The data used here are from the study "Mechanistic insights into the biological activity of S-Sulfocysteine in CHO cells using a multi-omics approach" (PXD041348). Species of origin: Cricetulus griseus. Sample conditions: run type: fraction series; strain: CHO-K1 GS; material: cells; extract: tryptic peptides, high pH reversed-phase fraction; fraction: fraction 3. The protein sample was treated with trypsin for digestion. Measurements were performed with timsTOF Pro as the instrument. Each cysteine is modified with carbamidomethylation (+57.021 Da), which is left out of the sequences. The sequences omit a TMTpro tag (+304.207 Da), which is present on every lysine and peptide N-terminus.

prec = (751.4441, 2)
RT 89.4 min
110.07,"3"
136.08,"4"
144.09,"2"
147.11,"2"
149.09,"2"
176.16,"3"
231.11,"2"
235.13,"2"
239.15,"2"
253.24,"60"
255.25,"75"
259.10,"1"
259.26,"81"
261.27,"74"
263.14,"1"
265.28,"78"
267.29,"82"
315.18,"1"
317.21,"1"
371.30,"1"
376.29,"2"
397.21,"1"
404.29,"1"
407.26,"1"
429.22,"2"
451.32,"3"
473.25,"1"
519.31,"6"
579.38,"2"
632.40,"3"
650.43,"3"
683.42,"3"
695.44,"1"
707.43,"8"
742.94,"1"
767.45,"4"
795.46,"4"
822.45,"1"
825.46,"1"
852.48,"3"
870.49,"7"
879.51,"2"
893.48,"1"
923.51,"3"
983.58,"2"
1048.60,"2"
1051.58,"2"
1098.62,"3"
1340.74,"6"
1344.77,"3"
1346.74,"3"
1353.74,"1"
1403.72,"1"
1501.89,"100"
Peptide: VDLYGAQK (fairly high, 90%)
Modifications: only the fixed ones | Elemental formula: C56[13C]14H114N12[15N]4O19 | Mass error: -4.0 ppm | Share of listed intensity explained: 24%
Fragment matches: 1501.89 -> parent | 707.43 -> y4 | 870.49 -> y5 | 519.31 -> b2 | 136.08 -> imm. Y | 795.46 -> b4 | 451.32 -> y1 | 1098.62 -> y7 | 923.51 -> b6 | 650.43 -> y3 | 632.40 -> b3 | 852.48 -> b5 | 983.58 -> y6 | 579.38 -> y2 | 376.29 -> a1 | 1051.58 -> b7 | 742.94 -> parent-NH3++ | 404.29 -> b1